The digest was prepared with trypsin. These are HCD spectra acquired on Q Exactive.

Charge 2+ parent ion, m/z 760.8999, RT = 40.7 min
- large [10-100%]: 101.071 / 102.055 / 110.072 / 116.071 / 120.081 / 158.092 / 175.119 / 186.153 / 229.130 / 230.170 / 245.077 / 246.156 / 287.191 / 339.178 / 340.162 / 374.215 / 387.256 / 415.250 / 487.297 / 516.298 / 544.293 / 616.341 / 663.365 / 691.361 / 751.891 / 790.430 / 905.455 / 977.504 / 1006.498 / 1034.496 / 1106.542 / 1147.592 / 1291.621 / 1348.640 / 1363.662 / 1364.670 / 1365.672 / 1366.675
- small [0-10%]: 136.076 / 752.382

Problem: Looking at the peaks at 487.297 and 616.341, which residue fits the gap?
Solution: The peaks are 129.044 apart, matching glutamate (E) with residue mass 129.043.

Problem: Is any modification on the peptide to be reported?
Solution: Yes. To be listed: a TMT 6/10/11-plex tag on the N-terminus.

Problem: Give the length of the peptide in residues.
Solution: It contains 11 residues.

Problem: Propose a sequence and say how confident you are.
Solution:
  [TMT6plex]-GQEFVDEIQAR - 99%

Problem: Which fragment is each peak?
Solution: 616.34 (y5); 230.17 (tag ion); 905.46 (b6); 175.12 (y1); 1034.50 (b7); 544.29 (b3); 691.36 (b4); 487.30 (y4); 790.43 (b5); 977.50 (y8); 516.30 (a3); 158.09 (y1-NH3); 287.19 (b1); 1147.59 (b8); 415.25 (b2); 245.08 (int DE); 120.08 (F immonium); 387.26 (a2); 1106.54 (y9); 101.07 (Q immonium); 229.13 (y2-NH3); 751.89 (p-H2O 2+); 246.16 (y2); 1006.50 (a7); 374.22 (y3); 102.06 (E immonium); 663.37 (a4); 752.38 (p-NH3 2+)

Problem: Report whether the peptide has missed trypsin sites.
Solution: Count: 0.

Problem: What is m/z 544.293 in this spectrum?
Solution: The m/z 544.293 peak is b3, meaning the first 3 residues (GQE), charge 1+.

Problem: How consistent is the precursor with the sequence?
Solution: The error is +1.2 ppm relative to the theoretical m/z of 760.8990.

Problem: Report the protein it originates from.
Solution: RING-type E3 ubiquitin transferase (Birc2, A0A9K3Y7W9), residues 313 to 323 (shared; other genes: 1).